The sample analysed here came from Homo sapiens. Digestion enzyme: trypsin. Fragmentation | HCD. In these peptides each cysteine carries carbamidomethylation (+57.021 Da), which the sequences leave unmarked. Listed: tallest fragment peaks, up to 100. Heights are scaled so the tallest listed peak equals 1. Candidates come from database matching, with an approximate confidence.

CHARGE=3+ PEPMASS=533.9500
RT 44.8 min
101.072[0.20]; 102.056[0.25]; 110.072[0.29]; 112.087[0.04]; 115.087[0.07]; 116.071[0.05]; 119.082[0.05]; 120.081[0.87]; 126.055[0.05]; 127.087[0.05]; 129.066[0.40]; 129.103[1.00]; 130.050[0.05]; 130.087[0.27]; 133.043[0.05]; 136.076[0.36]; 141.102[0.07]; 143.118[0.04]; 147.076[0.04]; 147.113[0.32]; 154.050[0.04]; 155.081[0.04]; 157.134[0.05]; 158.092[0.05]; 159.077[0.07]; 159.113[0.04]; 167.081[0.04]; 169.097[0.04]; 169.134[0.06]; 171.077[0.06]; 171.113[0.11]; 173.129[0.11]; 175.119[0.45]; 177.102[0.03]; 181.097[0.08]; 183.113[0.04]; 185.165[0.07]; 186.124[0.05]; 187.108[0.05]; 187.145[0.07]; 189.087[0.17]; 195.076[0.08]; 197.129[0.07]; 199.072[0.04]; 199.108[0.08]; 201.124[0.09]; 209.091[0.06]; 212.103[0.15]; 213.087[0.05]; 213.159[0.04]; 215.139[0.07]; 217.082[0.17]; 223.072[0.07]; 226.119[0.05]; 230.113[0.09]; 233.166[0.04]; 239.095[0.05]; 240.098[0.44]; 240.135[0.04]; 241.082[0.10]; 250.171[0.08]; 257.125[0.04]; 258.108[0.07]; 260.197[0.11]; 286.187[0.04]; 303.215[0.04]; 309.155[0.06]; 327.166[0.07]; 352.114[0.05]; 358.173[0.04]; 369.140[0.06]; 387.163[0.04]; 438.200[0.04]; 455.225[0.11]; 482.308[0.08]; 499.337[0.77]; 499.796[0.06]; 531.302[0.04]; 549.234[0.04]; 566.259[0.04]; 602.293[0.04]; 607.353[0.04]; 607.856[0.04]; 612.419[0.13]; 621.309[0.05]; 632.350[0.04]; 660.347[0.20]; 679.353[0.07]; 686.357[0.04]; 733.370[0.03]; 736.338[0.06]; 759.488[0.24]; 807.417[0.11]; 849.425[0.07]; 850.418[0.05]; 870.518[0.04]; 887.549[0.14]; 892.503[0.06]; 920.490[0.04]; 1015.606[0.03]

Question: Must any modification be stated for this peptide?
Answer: No reportable modification.

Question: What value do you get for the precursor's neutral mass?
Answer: Neutral mass = 3 × (m/z − 1.00728) = 1598.828 Da.

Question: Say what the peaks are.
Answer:
imm(Q)	101.072
a1	102.056
imm(R-NH3)	112.087
imm(F)	120.081
y1-NH3	158.092
y1	175.119
a2	230.113
b2-H2O	240.098
b2-NH3	241.082
y4++	250.171
b2	258.108
y2-NH3	286.187
y2	303.215
internal-PTQ-H2O	309.155
internal-PTQ	327.166
internal-TQQ	358.173
b3-H2O	369.140
internal-PTQQ	455.225
y4-NH3	482.308
y4	499.337
y8-NH3++	499.796
internal-PTQQF	602.293
y10++	607.353
y10++ 13C	607.856
y5	612.419
y6	759.488
y7-NH3	870.518
y7	887.549
y8	1015.606

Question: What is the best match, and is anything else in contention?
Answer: EQEPTQQFIPVKR
Estimated probability: 90%